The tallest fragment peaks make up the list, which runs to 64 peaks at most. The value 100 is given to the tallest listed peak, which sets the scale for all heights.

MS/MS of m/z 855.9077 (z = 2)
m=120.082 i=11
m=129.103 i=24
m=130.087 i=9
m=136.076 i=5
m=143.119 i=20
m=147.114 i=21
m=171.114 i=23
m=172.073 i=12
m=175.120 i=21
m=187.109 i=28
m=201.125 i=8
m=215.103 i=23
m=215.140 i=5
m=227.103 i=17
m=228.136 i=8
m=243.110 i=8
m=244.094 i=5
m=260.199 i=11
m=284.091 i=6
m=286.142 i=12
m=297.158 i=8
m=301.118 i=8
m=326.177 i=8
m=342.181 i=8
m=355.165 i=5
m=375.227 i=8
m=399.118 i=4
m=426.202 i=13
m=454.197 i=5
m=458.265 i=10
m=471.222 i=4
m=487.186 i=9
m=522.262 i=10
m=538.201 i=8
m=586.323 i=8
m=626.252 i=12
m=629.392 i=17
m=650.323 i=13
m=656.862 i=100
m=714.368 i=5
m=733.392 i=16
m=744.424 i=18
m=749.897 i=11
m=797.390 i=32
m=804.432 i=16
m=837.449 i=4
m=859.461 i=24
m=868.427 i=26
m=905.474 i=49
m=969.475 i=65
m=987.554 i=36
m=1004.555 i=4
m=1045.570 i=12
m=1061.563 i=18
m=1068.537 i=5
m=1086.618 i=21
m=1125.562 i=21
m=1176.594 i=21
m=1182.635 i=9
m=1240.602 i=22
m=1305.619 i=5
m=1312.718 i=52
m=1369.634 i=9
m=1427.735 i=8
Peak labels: y(1) (147.114) | y(2) (260.199) | y(3) (375.227) | y(4) (522.262) | y(5) (650.323) | y(6) (797.390) | y(7) (868.427) | y(8) (969.475) | y(9) (1068.537) | y(10) (1125.562) | y(11) (1240.602) | y(12) (1369.634) | b(2) (171.114) | b(3) (228.136) | b(4) (342.181) | b(5) (471.222) | y(1)-18 (129.103) | y(1)-17 (130.087) | y(4)-64 (458.265) | y(5)-64 (586.323) | y(6)-64 (733.392) | y(7)-64 (804.432) | y(8)-64 (905.474) | y(10)-64 (1061.563) | y(11)-64 (1176.594) | b(5)-17 (454.197) | b(7)-17 (626.252) | a(2) (143.119) | int(AGN) (243.110) | int(GNE) (301.118) | int(FQM(+15.99)D) (538.201) | immonium F (120.082)
Best hit: VAGNEDGVTAFQM(+15.99)DIK [0.99]
Mods: oxidation on M13
Chemical formula: C72H115N19O27S
Calculated monoisotopic mass: 1709.7931 Da
Precursor mass error: +4.6 ppm
Share of listed intensity explained: 51%
Cleavages seen: 14 of 15
Neutral mass: 1709.801 Da

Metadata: Species: Arabidopsis thaliana. Conditions of this sample: strain: Col-0; genotype: wild type; material: seedlings (cotyledons); treatment: none (no lincomycin); time: 6 days after sowing; extract: soluble protein fraction. Cleavage enzyme: trypsin. The data come from Q Exactive.